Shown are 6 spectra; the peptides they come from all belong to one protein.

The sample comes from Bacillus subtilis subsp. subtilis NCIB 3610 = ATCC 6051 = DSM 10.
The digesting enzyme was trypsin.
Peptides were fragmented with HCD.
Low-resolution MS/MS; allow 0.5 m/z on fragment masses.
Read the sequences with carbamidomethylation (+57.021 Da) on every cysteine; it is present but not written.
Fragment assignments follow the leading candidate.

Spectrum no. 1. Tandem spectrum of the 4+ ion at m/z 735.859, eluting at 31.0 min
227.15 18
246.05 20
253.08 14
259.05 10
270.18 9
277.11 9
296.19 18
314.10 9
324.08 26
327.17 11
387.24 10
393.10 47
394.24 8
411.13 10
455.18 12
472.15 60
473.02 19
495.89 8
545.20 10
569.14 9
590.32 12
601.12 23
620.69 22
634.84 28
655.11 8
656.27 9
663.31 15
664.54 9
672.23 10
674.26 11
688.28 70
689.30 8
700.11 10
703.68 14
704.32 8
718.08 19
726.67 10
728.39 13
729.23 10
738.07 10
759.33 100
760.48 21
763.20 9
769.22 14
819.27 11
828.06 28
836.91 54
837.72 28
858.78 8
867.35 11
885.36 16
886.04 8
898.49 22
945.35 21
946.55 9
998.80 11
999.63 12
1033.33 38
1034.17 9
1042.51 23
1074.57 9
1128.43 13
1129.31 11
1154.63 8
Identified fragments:
mz,ion
246.05,y2 +AR
472.15,y4 +PE
601.12,y5 +E
688.28,y6 +S
759.33,y7 +A
945.35,y9 +SV
634.84,y12++ +PPE
656.27,b6
1128.43,b10
836.91,b15++
885.36,b16++ +P
455.18,y4-NH3
1033.33,b19-H2O++ or b19-NH3++
473.02,y4 iso1
689.30,y6 iso1
760.48,y7 iso1
1129.31,b10 iso1
Proposed peptide: AGLREELETEKAESEPPESVASEPEAR - firm, 99%

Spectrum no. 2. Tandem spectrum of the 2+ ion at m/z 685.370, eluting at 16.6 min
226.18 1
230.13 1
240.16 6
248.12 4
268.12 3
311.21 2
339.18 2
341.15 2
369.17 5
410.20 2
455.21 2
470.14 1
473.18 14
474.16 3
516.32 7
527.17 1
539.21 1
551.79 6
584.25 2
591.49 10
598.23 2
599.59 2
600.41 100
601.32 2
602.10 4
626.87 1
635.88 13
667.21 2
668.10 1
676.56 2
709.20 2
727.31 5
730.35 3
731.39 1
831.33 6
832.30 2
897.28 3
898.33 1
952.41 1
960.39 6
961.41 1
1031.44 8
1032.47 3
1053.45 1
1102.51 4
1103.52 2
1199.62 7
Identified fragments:
mz,ion
248.12,y2 +TK
473.18,y4 +PQ
602.10,y5 +E
730.35,y6 +K
831.33,y7 +T
960.39,y8 +E
1031.44,y9 +A
516.32,y9++
1102.51,y10 +A
551.79,y10++
1199.62,y11 +P
600.41,y11++
635.88,y12++ +A
268.12,b3 +VAP
339.18,b4 +A
539.21,b6 +AE
897.28,b9 +TKE
591.49,y11-H2O++
240.16,a3
311.21,a4
474.16,y4 iso1
731.39,y6 iso1
832.30,y7 iso1
898.33,b9 iso1
961.41,y8 iso1
1032.47,y9 iso1
1103.52,y10 iso1
Proposed peptide: VAPAAETKEPQTK - firm, 99%

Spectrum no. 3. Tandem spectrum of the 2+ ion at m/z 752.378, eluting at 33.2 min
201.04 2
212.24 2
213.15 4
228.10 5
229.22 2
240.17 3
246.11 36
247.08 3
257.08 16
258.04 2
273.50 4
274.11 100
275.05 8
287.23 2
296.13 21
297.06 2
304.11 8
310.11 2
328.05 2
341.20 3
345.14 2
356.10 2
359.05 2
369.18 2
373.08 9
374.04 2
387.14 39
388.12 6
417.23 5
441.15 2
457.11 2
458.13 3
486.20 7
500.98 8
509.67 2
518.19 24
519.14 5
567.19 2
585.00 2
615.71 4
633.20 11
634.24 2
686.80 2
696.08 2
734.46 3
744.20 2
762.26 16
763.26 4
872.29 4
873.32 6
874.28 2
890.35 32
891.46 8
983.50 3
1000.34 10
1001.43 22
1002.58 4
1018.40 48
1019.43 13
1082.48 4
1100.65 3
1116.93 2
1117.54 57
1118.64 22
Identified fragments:
mz,ion
304.11,y2 +ER
417.23,y3 +I
518.19,y4 +T
633.20,y5 +D
762.26,y6 +E
890.35,y7 +Q
1018.40,y8 +Q
509.67,y8++
1117.54,y9 +V
615.71,y10++ +I
274.11,b2 +IC
387.14,b3 +I
486.20,b4 +V
744.20,y6-H2O
872.29,y7-H2O
873.32,y7-NH3
1000.34,y8-H2O
1001.43,y8-NH3
246.11,a2
458.13,a4
373.08,y6-H2O++ or y6-NH3++
388.12,b3 iso1
519.14,y4 iso1
634.24,y5 iso1
763.26,y6 iso1
874.28,y7-NH3 iso1
891.46,y7 iso1
1002.58,y8-NH3 iso1
1019.43,y8 iso1
1118.64,y9 iso1
Proposed peptide: ICIVQQEDTIER - firm, 99%

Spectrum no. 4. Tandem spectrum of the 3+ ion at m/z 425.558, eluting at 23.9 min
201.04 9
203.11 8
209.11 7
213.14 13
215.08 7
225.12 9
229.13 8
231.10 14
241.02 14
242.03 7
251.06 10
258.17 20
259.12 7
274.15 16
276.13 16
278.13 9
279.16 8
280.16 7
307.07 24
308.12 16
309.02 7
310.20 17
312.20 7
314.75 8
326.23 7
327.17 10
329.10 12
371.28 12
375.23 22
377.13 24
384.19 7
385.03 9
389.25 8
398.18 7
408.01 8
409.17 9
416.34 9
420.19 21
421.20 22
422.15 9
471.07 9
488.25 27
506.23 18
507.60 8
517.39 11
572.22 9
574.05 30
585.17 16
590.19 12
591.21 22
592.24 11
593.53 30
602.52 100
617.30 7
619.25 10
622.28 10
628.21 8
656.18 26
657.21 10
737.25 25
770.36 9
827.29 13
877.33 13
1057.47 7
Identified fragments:
mz,ion
276.13,y2 +EK
377.13,y3 +T
506.23,y4 +E
619.25,y5 +L
310.20,y5++
877.33,y7 +EE
517.39,y8++ +R
574.05,y9++ +L
602.52,y10++ +G
398.18,b4
656.18,b6 +EE
329.10,b6++
657.21,b6 iso1
Proposed peptide: AGLREELETEK - firm, 99%

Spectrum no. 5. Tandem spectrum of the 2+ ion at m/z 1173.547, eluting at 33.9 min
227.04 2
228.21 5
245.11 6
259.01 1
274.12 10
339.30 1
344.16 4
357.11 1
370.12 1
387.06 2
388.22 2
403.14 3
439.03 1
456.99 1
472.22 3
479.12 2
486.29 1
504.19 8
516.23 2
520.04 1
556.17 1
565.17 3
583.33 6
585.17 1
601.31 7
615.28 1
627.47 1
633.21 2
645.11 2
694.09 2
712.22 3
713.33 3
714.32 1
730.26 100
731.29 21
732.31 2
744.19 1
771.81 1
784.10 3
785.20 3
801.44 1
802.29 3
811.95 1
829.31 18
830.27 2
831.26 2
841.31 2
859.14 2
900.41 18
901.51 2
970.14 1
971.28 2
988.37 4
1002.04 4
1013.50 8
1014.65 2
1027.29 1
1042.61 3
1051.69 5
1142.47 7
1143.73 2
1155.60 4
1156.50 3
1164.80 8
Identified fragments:
mz,ion
274.12,y2 +VR
403.14,y3 +E
504.19,y4 +T
829.31,y7 +VPE
900.41,y8 +A
1013.50,y9 +L
1142.47,y10 +E
1002.04,y17++
1051.69,y18++ +V
245.11,b2 +ED
344.16,b3 +V
472.22,b4 +K
601.31,b5 +E
988.37,b8 +EEE
227.04,b2-H2O
583.33,b5-H2O
730.26,y6 or b6
830.27,y7 iso1
901.51,y8 iso1
1014.65,y9 iso1
Proposed peptide: EDVKEEEESEELAVPETEVR - firm, 99%

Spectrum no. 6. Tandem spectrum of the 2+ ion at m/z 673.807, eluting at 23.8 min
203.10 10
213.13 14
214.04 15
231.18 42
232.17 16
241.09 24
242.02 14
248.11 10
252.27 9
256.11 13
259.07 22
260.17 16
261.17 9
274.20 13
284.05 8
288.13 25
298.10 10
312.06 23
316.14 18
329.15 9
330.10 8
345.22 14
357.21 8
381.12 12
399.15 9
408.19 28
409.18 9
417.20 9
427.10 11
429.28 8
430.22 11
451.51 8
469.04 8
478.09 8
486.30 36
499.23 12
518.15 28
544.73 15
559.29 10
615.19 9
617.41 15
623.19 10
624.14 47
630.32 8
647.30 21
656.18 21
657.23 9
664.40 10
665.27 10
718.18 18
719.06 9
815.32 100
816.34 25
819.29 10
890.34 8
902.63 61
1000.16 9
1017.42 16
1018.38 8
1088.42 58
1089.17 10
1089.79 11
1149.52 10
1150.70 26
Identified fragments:
mz,ion
288.13,y2 +LR
417.20,y3 +E
518.15,y4 +T
647.30,y5 +E
718.18,y6 +A
815.32,y7 +P
408.19,y7++
902.63,y8 +S
451.51,y8++
1017.42,y9 +D
1088.42,y10 +A
544.73,y10++
259.07,b2 +EE
330.10,b3 +A
630.32,y5-NH3
241.09,b2-H2O
312.06,b3-H2O
427.10,b4-H2O
231.18,a2
399.15,y3-H2O or y7-H2O++
719.06,y6 iso1
816.34,y7 iso1
1018.38,y9 iso1
Proposed peptide: EEADSPAETELR - firm, 99%

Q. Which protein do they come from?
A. Stage VI sporulation protein D (spoVID, P37963).

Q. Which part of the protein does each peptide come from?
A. AGLREELETEK (199-209), AGLREELETEKAESEPPESVASEPEAR (199-225), EDVKEEEESEELAVPETEVR (226-245), EEADSPAETELR (286-297), VAPAAETKEPQTK (488-500), ICIVQQEDTIER (524-535).

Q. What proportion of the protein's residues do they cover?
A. 84 of the 575 residues, or 15%.